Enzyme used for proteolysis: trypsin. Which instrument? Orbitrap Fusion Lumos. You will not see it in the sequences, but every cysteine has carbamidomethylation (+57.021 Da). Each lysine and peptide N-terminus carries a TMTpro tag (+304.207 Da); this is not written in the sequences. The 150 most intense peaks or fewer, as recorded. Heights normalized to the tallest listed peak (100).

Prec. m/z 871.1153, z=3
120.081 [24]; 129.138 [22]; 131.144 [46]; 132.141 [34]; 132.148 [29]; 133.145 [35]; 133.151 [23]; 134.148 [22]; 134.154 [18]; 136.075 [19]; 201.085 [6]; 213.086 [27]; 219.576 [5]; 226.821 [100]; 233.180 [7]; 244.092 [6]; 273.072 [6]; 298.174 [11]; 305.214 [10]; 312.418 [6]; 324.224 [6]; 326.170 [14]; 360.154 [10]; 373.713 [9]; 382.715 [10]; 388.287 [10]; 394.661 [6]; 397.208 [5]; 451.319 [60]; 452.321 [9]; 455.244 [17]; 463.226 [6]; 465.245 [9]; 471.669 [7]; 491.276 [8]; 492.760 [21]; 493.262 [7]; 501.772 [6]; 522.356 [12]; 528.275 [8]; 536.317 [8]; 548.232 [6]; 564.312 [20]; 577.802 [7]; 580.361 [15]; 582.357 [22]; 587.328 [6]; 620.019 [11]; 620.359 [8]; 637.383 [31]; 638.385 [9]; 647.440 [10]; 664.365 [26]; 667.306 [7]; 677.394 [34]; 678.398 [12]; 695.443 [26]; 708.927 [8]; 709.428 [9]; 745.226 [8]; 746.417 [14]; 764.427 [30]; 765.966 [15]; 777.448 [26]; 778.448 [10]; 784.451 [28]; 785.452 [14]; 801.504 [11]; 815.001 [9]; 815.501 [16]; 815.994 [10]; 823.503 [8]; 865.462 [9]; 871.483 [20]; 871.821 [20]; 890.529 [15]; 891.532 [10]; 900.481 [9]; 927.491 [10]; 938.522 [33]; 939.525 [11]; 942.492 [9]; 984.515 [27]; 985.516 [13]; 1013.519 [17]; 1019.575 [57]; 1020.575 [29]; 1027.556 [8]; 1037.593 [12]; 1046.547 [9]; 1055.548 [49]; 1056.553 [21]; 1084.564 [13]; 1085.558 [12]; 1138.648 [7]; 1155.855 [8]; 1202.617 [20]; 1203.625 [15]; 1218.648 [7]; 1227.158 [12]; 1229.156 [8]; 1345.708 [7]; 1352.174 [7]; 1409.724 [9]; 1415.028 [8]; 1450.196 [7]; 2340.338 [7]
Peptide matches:
* CVLSYGAFPDIANDFGEK, 99%
Modifications: only the fixed ones
Elemental formula: C106[13C]14H181N23[15N]4O35S
Calculated monoisotopic mass: 2610.3285 Da
Error: -1.7 ppm
Measured neutral mass: 2610.324 Da
Order not shown by the fragments: P9-I11, N13-D14
Peak annotations: 451.319 [y1], 580.361 [y2], 637.383 [y3], 784.451 [y4], 1013.519 [y6], 1084.564 [y7], 1409.724 [y10], 465.245 [b1], 564.312 [b2], 677.394 [b3], 764.427 [b4], 927.491 [b5], 984.515 [b6], 1055.548 [b7], 1202.617 [b8], 746.417 [b4-H2O], 536.317 [a2], 1027.556 [a7], 326.170 [int PDI], 360.154 [int FPD], 397.208 [int PDIA], 120.081 [imm F], 136.075 [imm Y], 305.214 [tag ion], 129.138 [tag reporter], 131.144 [tag reporter], 132.141 [tag reporter], 132.148 [tag reporter], 133.145 [tag reporter], 133.151 [tag reporter], 134.148 [tag reporter], 134.154 [tag reporter], 452.321 [y1 iso1], 638.385 [y3 iso1], 678.398 [b3 iso1], 785.452 [y4 iso1], 985.516 [b6 iso1], 1056.553 [b7 iso1], 1085.558 [y7 iso1], 1203.625 [b8 iso1]
Probable co-eluting peptide: MLDILEPTQQTVDQLMK, charge 3, m/z 871.15; its peaks: 582.357 [y2], 664.365 [b3], 695.443 [y3], 777.448 [b4], 823.503 [y4], 890.529 [b5], 938.522 [y5], 1019.575 [b6], 1037.593 [y6], 1138.648 [y7]